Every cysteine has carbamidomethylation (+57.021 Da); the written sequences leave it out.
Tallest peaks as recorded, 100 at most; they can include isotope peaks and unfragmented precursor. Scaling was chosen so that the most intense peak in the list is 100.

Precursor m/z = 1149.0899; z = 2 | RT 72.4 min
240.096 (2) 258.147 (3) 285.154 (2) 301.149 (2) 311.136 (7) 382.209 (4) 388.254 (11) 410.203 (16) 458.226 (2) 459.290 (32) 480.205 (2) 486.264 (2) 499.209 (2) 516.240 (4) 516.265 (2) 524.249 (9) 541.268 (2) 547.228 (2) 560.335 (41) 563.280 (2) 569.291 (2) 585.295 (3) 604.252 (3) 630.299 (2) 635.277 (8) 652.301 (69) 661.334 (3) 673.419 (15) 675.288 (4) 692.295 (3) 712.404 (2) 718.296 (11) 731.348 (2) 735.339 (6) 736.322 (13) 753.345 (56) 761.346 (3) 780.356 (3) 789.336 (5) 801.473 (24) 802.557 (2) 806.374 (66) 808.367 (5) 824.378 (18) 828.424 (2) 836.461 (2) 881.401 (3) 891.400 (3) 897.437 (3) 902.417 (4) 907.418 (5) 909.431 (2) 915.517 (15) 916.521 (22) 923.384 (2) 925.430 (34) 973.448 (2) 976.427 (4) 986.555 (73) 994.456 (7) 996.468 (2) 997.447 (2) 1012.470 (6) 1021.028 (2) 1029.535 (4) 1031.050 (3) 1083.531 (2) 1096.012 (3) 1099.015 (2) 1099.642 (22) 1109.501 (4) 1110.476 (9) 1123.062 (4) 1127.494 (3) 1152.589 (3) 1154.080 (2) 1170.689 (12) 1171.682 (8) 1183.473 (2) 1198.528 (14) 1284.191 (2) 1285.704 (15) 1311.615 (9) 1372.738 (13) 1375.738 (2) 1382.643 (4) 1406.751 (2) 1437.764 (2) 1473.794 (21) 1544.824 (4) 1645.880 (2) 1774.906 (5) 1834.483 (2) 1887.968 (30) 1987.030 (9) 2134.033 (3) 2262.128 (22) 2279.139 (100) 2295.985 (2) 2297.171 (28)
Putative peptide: [-17.0265]-QQAVNQTATSDALANQLTALQK
How sure: high, 99%
Also possible: none
Formula: C96H161N29O36
Calculated mass: 2296.1659 Da
Share of listed intensity explained: 73%
Bond coverage: 18 of 21
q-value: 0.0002
Taxon: Escherichia coli
Measured neutral mass: 2296.165 Da
What each peak is:
240.096: b2
258.147: y2-NH3
285.154: internal AVN
301.149: internal QTA
311.136: b3
382.209: a4
388.254: y3
410.203: b4
459.290: y4
524.249: b5
560.335: y5
635.277: b6-NH3
652.301: b6
673.419: y6
735.339: b7-H2O
736.322: b7-NH3
753.345: b7
801.473: y7
806.374: b8-H2O
824.378: b8
897.437: a9
907.418: b9-H2O
915.517: y8
925.430: b9
986.555: y9
994.456: b10-H2O
1012.470: b10
1021.028: y20-NH3^2
1029.535: y20^2
1099.642: y10
1109.501: b11-H2O
1110.476: b11-NH3
1127.494: b11
1170.689: y11
1171.682: y11 isotope
1198.528: b12
1285.704: y12
1311.615: b13
1372.738: y13
1382.643: b14
1473.794: y14
1544.824: y15
1645.880: y16
1887.968: y18
1987.030: y19
2134.033: b21-NH3
2297.171: prec

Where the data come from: The biological source of the sample is Escherichia coli. Recorded for this sample: run type: fraction series; extract: tryptic digest, SCX StageTip fractionation; fraction: SCX fraction 2. Peptides were generated by digestion with trypsin. Run on timsTOF Pro.